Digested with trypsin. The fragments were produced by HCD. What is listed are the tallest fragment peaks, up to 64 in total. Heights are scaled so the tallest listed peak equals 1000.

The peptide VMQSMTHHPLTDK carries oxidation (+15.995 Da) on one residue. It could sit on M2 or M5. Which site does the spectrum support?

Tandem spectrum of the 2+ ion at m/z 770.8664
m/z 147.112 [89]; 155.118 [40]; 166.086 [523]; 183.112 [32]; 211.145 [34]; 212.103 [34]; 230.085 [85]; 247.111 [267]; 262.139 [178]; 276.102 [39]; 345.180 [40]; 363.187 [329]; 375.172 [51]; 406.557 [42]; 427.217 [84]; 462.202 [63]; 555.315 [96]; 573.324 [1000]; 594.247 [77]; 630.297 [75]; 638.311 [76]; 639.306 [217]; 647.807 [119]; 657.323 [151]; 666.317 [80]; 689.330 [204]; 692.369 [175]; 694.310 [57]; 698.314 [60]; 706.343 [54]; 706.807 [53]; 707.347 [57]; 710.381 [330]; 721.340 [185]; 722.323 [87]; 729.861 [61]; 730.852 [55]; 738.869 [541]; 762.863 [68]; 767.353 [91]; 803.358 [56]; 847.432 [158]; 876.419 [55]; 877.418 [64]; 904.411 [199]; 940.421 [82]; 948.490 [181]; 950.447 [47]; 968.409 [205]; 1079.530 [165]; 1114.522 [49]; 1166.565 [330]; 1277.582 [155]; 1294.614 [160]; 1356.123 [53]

The assignment to M2 agrees with b2 at 247.111, y9 at 1079.530 and y10 at 1166.565, while the assignment to M5 does not. The site of modification is M2; the peptide is VM(ox)QSMTHHPLTDK.

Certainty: 99%
Peak assignments:
| m/z | ion |
|---|---|
| 573.324 | y5 |
| 738.869 | p-CH4SO++ |
| 710.381 | y6 |
| 1166.565 | y10 |
| 363.187 | y3 |
| 247.111 | b2 |
| 639.306 | y11-NH3++ |
| 968.409 | b8 |
| 689.330 | y12-CH4SO++ |
| 904.411 | b8-CH4SO |
| 721.340 | y12++ |
| 948.490 | y8 |
| 262.139 | y2 |
| 692.369 | y6-H2O |
| 1079.530 | y9 |
| 1294.614 | y11 |
| 847.432 | y7 |
| 1277.582 | y11-NH3 |
| 647.807 | y11++ |
| 555.315 | y5-H2O |
| 767.353 | b7-CH4SO |
| 147.112 | y1 |
| 427.217 | int. PLTD |
| 462.202 | b4 |
| 375.172 | b3 |
| 345.180 | y3-H2O |
| 276.102 | int. M(ox)Q |
| 211.145 | int. PL |
| 183.112 | b2-CH4SO |